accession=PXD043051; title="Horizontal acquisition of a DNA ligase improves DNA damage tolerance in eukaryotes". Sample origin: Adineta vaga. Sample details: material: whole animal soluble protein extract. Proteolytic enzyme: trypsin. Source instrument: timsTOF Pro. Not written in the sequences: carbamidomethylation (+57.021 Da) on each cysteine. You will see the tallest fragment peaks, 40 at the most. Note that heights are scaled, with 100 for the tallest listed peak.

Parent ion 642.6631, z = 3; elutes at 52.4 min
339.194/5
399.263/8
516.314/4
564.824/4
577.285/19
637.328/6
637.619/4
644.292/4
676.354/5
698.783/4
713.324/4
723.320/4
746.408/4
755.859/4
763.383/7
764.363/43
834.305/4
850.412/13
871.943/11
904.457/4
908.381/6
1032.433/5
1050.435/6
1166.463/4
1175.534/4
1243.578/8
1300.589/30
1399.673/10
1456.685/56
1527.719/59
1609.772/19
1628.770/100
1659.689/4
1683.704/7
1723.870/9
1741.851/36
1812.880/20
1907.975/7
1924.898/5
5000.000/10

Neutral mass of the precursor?
That works out to 1924.967 Da: (m/z − 1.00728) × 3.

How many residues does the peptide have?
19 residues in total.

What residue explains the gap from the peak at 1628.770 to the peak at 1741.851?
The spacing of 113.081 matches leucine or isoleucine (L/I), whose residue mass is 113.084.

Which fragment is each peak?
904.457 [y8], 1243.578 [y11 +SDH], 1300.589 [y12 +G], 1399.673 [y13 +V], 1456.685 [y14 +G], 1527.719 [y15 +A], 764.363 [y15++], 1628.770 [y16 +T], 1741.851 [y17 +I], 1812.880 [y18 +A], 399.263 [b4], 755.859 [y15-NH3++]

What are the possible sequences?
{"LAITAGVGSDHVNLEAACK": "99%"}

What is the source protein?
Formate dehydrogenase (XAT740_LOCUS43015, A0A815X3E6, Adineta ricciae), residues 174 to 192; number of other genes with the same peptide: 8.

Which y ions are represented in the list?
y8, y11, y12, y13, y14, y15, y16, y17 and y18.

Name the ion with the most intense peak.
At m/z 1628.770 the ion is y16, which denotes the last 16 residues (TAGVGSDHVNLEAACK), charge 1+.